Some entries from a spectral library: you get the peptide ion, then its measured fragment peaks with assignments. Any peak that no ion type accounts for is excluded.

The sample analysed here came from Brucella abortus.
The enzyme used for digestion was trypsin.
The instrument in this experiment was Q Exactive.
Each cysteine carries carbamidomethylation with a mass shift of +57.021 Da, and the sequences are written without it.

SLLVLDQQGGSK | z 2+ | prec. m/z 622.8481
129.103 4 y1-H2O
130.087 4 y1-NH3
147.113 9 y1
173.129 75 a2
201.124 91 b2
314.208 60 b3
348.190 19 y4
413.276 5 b4
459.220 11 y5-NH3
476.248 15 y5
587.284 14 y6-NH3
604.308 25 y6
719.336 49 y7
814.410 3 y8-H2O
832.416 100 y8
931.487 54 y9
1044.573 28 y10
Confidence: 0.99